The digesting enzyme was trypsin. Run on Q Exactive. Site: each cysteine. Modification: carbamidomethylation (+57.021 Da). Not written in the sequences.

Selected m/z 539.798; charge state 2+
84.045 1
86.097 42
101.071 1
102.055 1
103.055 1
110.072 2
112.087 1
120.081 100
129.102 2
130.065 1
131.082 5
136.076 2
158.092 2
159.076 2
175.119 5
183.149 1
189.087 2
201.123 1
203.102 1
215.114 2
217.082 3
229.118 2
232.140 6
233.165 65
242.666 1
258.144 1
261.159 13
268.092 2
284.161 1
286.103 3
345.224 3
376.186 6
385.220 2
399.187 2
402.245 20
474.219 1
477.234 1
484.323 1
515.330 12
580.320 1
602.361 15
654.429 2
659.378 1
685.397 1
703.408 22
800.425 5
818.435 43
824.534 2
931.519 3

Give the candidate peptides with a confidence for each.
FLDTSIGIGR, confident

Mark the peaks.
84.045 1 unknown
86.097 42 immonium L/I
101.071 1 unknown
102.055 1 unknown
103.055 1 unknown
110.072 2 unknown
112.087 1 immonium R-NH3
120.081 100 immonium F
129.102 2 unknown
130.065 1 unknown
131.082 5 unknown
136.076 2 unknown
158.092 2 y1-NH3
159.076 2 unknown
175.119 5 y1
183.149 1 unknown
189.087 2 internal-TS
201.123 1 internal-SI
203.102 1 unknown
215.114 2 y2-NH3
217.082 3 internal-DT
229.118 2 internal-LD
232.140 6 y2
233.165 65 a2
242.666 1 unknown
258.144 1 internal-SIG
261.159 13 b2
268.092 2 unknown
284.161 1 unknown
286.103 3 unknown
345.224 3 y3
376.186 6 b3
385.220 2 y4-NH3
399.187 2 unknown
402.245 20 y4
474.219 1 unknown
477.234 1 b4
484.323 1 unknown
515.330 12 y5
580.320 1 unknown
602.361 15 y6
654.429 2 unknown
659.378 1 unknown
685.397 1 y7-H2O
703.408 22 y7
800.425 5 y8-H2O
818.435 43 y8
824.534 2 unknown
931.519 3 y9

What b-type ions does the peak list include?
b2, b3 and b4.

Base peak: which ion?
m/z 120.081 = immonium F; the immonium ion of phenylalanine.

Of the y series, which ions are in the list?
y1, y2, y3, y4, y5, y6, y7, y8 and y9.